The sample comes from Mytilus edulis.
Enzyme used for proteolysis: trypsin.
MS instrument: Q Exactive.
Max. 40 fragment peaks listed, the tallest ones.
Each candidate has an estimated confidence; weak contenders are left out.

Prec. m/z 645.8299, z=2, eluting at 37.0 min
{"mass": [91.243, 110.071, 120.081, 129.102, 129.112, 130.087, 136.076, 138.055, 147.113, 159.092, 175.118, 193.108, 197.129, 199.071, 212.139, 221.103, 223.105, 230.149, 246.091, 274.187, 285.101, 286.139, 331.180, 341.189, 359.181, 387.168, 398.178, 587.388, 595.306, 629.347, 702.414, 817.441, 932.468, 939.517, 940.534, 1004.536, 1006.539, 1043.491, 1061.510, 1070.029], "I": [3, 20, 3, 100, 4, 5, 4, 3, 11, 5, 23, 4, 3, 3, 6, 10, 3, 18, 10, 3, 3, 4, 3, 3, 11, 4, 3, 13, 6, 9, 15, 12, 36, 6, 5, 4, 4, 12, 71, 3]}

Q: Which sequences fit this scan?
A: TKEDDDTLVVR
Estimated probability: 99%

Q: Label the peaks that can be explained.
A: 1061.510: y9; 932.468: y8; 175.118: y1; 230.149: b2; 702.414: y6; 587.388: y5; 817.441: y7; 1043.491: y9-H2O; 212.139: b2-H2O; 595.306: y10 2+; 129.112: imm R; 274.187: y2

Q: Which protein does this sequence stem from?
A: non-specific serine/threonine protein kinase (MEDL_68172, A0A8S3VGS3), residues 572 to 582 (shared; other genes: 1).

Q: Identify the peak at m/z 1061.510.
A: The m/z 1061.510 peak is y9, meaning the last 9 residues (EDDDTLVVR), charge 1+.